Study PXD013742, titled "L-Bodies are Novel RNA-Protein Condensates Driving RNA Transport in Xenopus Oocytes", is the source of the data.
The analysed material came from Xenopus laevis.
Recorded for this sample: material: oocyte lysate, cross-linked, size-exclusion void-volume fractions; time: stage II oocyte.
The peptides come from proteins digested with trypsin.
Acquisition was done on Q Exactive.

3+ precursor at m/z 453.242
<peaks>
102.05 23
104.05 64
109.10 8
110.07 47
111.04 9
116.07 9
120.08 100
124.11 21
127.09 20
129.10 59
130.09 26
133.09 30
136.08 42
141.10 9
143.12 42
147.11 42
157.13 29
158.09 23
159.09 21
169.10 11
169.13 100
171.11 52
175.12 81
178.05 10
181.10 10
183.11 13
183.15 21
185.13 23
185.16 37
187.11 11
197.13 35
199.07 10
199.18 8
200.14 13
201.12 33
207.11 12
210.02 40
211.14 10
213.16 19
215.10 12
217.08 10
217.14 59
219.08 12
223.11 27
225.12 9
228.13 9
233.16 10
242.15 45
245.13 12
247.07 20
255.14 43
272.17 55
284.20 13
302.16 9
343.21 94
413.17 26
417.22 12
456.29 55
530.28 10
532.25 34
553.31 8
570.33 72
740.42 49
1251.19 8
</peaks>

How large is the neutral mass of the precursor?
1356.704 Da = 3 × (m/z − 1.00728).

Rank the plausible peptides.
VDMLSEINIAPR (99%)

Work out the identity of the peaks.
imm. E = 102.05 | imm. M = 104.05 | y1-NH3 = 158.09 | y1 = 175.12 | a2 = 187.11 | b2 = 215.10 | y2-NH3 = 255.14 | y2 = 272.17 | y3 = 343.21 | y4 = 456.29 | y5-NH3 = 553.31 | y5 = 570.33

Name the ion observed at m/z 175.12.
Assignment for m/z 175.12: y1, i.e. the last residue (R), charge 1+.